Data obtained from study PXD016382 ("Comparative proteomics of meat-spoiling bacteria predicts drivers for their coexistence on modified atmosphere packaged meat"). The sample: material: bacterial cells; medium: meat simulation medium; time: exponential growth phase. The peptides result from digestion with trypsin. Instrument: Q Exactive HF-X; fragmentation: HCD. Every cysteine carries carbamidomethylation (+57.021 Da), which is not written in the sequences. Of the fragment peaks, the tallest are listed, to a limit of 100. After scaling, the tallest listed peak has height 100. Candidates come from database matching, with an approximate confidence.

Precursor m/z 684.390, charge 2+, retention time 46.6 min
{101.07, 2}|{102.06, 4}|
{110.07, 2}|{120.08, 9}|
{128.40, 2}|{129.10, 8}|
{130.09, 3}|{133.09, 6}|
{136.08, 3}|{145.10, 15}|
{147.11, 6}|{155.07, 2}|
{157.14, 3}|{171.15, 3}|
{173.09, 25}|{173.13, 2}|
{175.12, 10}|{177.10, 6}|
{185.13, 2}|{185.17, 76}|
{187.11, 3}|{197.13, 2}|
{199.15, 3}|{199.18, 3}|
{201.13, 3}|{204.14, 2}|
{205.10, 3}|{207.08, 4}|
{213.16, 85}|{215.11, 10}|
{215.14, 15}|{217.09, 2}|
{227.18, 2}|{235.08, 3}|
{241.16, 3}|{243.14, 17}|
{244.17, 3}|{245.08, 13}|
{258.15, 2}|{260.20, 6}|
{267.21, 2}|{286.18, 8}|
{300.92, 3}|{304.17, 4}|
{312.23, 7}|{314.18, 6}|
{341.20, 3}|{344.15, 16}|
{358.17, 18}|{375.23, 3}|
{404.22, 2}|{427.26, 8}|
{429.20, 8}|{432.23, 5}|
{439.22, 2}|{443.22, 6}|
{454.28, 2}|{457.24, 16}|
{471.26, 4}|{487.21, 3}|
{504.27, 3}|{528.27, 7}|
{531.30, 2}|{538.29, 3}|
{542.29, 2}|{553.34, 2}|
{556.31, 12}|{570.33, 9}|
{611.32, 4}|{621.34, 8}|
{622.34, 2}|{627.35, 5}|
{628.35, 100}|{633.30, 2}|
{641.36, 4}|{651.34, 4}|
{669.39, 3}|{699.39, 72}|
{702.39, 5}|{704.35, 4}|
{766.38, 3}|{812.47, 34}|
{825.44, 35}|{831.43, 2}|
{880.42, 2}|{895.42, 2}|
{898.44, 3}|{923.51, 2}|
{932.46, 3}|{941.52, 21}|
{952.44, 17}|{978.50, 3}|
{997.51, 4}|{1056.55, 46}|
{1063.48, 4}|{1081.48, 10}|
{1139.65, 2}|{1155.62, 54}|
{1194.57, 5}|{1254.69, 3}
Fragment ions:
175.12 y1
304.17 y2
432.23 y3
531.30 y4
628.35 y5
699.39 y6
812.47 y7
941.52 y8
1056.55 y9
1155.62 y10
1254.69 y11
213.16 b2
312.23 b3
427.26 b4
556.31 b5
669.39 b6
611.32 y5-NH3
341.20 y6-H2O 2+
923.51 y8-H2O
538.29 b5-H2O
185.17 a2
157.14 internal LA-CO
171.15 internal VV-CO
185.13 internal LA
187.11 internal VD-CO
197.13 internal PV
199.15 internal VV
215.11 internal VD
215.14 internal EL-CO
217.09 internal DE-CO
243.14 internal EL
245.08 internal DE
314.18 internal VVD
344.15 internal VDE
358.17 internal DEL
443.22 internal VVDE
457.24 internal VDEL
101.07 Imm-Q
102.06 Imm-E
Ranking: {"IVVDELAPVQER": 0.99}
Calculated monoisotopic mass: 1366.7456 Da; Explained intensity: 69%; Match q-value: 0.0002; Source protein: Tryptophan--tRNA ligase (trpS, A0A1D2LWH5); Protein's organism: Brochothrix thermosphacta; Order not shown by the fragments: none
Probable co-eluting peptide: TALEGEDFEDIK [z=2] - y1 147.11, b2 173.09, y2 260.20, b3 286.18, y3 375.23, y4 504.27, y5 651.34, y6 766.38, y7 895.42, y8 952.44, y9 1081.48, y10 1194.57